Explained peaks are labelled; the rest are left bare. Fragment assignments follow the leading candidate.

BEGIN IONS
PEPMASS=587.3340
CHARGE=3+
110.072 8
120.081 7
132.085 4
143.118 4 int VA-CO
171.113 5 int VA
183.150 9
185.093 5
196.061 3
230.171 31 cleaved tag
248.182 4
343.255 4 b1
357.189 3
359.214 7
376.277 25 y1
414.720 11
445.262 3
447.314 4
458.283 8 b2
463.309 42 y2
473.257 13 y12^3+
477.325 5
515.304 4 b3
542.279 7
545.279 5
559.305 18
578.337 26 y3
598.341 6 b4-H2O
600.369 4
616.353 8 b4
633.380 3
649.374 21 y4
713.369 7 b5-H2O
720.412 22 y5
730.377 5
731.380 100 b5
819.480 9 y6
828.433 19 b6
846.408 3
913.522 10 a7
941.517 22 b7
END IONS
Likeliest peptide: (+229.16)-LN(+0.98)GTDPIVAADSK(+229.16)
ID confidence: high
Modified residues: a TMT 6/10/11-plex tag on the N-terminus, deamidation on N2 and a TMT 6/10/11-plex tag on K13
Chemical formula: C71[13C]8H132N16[15N]2O26
Mass error: +1.8 ppm
Bond coverage: 12 of 12
Source protein: Prolow-density lipoprotein receptor-related protein 1 (Lrp1, Q91ZX7)
Residues: 4075-4087
Species: Mus musculus

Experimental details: The sample derives from Mus musculus.